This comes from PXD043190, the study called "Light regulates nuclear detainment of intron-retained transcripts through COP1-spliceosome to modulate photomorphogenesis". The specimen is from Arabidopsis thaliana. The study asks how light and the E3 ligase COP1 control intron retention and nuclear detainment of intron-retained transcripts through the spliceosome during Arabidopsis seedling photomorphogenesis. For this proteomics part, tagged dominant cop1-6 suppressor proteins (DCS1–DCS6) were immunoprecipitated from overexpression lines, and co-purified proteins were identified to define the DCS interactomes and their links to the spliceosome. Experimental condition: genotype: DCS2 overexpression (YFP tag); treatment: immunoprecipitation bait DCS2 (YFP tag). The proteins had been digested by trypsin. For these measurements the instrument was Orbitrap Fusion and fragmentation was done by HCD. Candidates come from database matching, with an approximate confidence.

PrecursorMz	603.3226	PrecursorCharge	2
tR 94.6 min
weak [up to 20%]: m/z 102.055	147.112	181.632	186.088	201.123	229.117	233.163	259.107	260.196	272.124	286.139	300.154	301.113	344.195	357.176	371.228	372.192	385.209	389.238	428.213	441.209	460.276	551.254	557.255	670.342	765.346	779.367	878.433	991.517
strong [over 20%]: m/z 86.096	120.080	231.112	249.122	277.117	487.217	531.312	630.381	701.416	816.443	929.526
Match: EFIDAVAAELK [0.99]
PTMs: none | Elemental formula: C55H88N12O18 | Theoretical neutral mass: 1204.6340 Da | Matched intensity: 81% | Measured neutral mass: 1204.631 Da | Cleavage: one end was not made by the enzyme | Order not shown by the fragments: E1-F2
Labelled peaks: y1 147.112 | y2 260.196 | y3 389.238 | y4 460.276 | y5 531.312 | y6 630.381 | y7 701.416 | y8 816.443 | y9 929.526 | b2 277.117 | y3-H2O 371.228 | b2-H2O 259.107 | b3-H2O 372.192 | b4-H2O 487.217 | a1 102.055 | a2 249.122 | int. ID-CO 201.123 | int. ID 229.117 | int. AAE 272.124 | int. DAV 286.139 | int. IDA 300.154 | int. DAVA 357.176 | int. AAEL 385.209 | imm. L/I 86.096 | imm. F 120.080